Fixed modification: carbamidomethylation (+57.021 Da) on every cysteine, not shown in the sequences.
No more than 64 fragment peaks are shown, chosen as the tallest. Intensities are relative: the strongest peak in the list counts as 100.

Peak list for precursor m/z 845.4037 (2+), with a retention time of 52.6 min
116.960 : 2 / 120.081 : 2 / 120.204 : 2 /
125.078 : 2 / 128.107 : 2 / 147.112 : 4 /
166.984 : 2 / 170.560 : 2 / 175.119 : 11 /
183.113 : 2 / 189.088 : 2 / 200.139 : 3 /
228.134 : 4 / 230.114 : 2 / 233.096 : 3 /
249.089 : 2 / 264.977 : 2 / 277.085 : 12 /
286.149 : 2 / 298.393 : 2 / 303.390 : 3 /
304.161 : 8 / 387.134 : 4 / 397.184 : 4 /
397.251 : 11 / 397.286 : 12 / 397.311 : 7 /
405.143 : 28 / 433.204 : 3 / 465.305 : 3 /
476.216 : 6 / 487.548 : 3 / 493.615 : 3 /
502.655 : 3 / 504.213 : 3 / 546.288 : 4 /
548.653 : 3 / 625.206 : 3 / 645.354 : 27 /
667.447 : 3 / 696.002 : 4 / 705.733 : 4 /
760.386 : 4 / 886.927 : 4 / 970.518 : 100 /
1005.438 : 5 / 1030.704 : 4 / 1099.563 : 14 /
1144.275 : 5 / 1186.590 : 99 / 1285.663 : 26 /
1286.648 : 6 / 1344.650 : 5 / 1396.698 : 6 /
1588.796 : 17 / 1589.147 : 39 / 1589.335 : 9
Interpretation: M(ox)EQVSEPIDVIEER - 99%
Modifications: oxidation on M1
Molecular formula: C70H116N18O28S
Theoretical neutral mass: 1688.7927 Da
Precursor error: +0.1 ppm
Share of listed intensity explained: 65%
Backbone bonds with an ion: 11 of 13
Residues the ladder does not order: M1-E2, P7-I8
Peaks accounted for: y1 (175.119); int QV-CO (200.139); int QV (228.134); a2 (249.089); b2 (277.085); y2-H2O (286.149); y2 (304.161); b3-H2O (387.134); b3 (405.143); y3 (433.204); a4 (476.216); b4 (504.213); y4 (546.288); y5 (645.354); y6 (760.386); y8 (970.518); y9 (1099.563); y10 (1186.590); y11 (1285.663); y12-NH3 (1396.698)

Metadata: Source species: Schistosoma mansoni. The protease used was trypsin. Instrument: Q Exactive HF.